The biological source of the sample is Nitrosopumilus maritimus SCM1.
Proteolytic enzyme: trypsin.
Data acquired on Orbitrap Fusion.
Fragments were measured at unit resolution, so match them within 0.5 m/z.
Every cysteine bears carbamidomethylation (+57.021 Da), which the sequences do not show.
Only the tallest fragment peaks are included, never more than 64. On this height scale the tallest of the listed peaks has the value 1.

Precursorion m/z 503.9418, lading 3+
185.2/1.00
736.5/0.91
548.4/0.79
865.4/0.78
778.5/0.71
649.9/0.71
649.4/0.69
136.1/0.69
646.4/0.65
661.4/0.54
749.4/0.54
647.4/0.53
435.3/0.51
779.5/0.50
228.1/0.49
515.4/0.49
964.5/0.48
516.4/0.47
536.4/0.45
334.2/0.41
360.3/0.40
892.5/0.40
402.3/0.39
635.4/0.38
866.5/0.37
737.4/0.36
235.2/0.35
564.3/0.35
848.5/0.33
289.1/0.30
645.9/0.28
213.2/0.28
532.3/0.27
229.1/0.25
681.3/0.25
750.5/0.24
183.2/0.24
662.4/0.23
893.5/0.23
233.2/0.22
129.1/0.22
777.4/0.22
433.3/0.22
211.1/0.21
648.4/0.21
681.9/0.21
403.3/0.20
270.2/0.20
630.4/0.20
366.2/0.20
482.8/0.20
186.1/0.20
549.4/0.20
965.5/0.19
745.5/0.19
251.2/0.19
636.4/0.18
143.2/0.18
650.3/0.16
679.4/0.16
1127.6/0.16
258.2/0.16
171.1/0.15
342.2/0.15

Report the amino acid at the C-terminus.
Lysine, symbol K.

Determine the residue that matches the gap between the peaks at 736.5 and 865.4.
Peak-to-peak difference 128.9; matches glutamate (E), residue mass 129.0.

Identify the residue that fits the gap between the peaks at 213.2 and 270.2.
gap=57.0; residue=glycine (G); residue mass=57.0

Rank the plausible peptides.
VIGLYVEGFGDGRK, probability 99%

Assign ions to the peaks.
360.3 [y3], 532.3 [y5], 679.4 [y6], 736.5 [y7], 865.4 [y8], 964.5 [y9], 482.8 [y9^2], 1127.6 [y10], 564.3 [y10^2], 649.4 [y12^2], 213.2 [b2], 270.2 [b3], 129.1 [y1-18], 342.2 [y3-18], 185.2 [a2], 433.3 [y8^2 or y12^3], 136.1 [Imm-Y], 737.4 [y7 iso1], 866.5 [y8 iso1], 965.5 [y9 iso1]

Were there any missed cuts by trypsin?
1 missed: after R13.